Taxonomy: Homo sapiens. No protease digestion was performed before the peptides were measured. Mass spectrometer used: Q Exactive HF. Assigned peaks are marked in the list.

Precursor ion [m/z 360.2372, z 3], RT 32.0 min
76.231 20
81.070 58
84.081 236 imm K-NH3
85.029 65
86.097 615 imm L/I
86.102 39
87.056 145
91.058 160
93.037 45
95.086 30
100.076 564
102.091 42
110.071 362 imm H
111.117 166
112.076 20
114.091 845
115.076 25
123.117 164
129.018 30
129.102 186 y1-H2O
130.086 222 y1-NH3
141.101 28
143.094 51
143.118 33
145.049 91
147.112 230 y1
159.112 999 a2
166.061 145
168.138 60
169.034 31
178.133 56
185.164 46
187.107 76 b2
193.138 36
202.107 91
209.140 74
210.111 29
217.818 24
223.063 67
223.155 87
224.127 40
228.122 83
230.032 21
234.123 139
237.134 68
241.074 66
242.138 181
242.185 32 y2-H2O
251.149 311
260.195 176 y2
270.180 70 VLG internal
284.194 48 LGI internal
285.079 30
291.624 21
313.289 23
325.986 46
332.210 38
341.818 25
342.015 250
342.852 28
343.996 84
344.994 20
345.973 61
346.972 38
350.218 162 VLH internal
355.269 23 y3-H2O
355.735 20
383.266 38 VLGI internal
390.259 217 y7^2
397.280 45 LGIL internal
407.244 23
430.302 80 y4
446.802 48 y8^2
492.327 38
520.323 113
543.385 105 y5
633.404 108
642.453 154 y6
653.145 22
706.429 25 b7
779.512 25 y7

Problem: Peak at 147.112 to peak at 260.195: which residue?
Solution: The residue mass of leucine or isoleucine (L/I) is 113.084, which matches the gap of 113.083.

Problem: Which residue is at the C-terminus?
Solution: Lysine, i.e. K.

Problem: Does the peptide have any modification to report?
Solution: No modifications to list.

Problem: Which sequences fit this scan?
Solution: SVLHVLGILK
Assignment confidence: very strong
Lower-ranked matches: -

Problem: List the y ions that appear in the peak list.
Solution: y1, y2, y4, y5, y6, y7 and y8.

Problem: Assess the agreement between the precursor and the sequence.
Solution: Taking 360.2376 as the calculated m/z, the error equals -1.2 ppm.

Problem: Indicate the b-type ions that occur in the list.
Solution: b2 and b7.

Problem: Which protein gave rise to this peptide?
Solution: NFX1-type zinc finger-containing protein 1 (ZNFX1, Q9P2E3), residues 203 to 212.